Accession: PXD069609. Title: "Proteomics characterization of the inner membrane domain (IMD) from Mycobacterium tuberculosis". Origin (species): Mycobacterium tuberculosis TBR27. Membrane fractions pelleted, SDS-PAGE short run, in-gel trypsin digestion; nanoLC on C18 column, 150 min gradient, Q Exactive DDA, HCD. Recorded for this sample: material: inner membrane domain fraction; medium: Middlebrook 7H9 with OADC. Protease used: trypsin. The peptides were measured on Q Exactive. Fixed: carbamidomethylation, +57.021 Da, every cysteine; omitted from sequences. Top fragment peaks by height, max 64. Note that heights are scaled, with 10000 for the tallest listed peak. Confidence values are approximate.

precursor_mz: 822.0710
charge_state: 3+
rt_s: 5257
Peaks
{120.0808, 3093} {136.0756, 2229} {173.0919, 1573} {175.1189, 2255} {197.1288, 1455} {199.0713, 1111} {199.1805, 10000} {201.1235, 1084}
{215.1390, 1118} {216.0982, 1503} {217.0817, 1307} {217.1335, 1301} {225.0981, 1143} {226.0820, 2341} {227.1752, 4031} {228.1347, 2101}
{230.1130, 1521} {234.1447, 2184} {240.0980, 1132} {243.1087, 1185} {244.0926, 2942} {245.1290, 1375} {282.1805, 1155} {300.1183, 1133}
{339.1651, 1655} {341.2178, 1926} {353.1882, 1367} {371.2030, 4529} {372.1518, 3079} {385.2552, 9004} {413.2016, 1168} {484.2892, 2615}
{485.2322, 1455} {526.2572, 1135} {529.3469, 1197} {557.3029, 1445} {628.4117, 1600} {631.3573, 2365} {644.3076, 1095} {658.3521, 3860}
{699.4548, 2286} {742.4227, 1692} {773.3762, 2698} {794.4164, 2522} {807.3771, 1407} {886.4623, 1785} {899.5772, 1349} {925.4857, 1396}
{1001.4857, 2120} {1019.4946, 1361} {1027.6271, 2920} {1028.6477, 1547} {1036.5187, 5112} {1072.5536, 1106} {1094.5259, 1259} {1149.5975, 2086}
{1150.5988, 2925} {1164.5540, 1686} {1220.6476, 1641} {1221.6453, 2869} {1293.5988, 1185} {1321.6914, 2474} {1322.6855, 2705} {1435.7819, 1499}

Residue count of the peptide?
It contains 23 residues.

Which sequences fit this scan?
TAGVSPMPLAFVEYDLDTGDPLR [confident]

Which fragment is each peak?
- 120.0808: F immonium
- 136.0756: Y immonium
- 173.0919: b2
- 175.1189: y1
- 228.1347: internal-AGV
- 230.1130: b3
- 282.1805: internal-PLA
- 385.2552: y3
- 557.3029: y5
- 644.3076: b7
- 658.3521: y6
- 773.3762: y7
- 886.4623: y8
- 925.4857: b10
- 1001.4857: y9
- 1072.5536: b11
- 1164.5540: y10
- 1293.5988: y11
Probable co-eluting peptide: LLNEQLTSELTAINQYFLHSK/3 at m/z 821.43, with b2 227.1752, y2 234.1447, b3 341.2178, y3 371.2030, y4 484.2892, y5 631.3573, y6 794.4164, y8 1036.5187, y9 1149.5975, y10 1220.6476, y11 1321.6914